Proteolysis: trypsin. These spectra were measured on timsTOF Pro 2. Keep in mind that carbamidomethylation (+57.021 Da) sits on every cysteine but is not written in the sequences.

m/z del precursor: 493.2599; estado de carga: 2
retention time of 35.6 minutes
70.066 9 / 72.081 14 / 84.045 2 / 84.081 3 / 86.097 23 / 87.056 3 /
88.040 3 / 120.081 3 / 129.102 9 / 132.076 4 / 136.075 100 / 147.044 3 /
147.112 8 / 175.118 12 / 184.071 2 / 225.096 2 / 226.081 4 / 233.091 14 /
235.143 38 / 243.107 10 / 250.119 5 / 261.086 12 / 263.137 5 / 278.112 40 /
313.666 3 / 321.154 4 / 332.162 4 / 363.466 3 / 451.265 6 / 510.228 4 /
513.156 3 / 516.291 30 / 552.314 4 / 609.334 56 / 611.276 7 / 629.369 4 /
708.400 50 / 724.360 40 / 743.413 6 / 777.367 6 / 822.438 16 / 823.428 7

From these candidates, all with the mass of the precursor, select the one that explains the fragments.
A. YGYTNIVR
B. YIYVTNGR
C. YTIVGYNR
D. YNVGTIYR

YNVGTIYR (D). Matches among the b and y ions: 2 for A, 2 for B, 2 for C and 7 for D.

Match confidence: firm, 99%
Annotated peaks: 136.08 Imm-Y; 609.33 y5; 708.40 y6; 278.11 b2; 86.10 Imm-L/I; 822.44 y7; 72.08 Imm-V; 175.12 y1; 261.09 b2-NH3; 451.27 y3; 250.12 a2; 552.31 y4; 321.15 y2-NH3; 87.06 Imm-N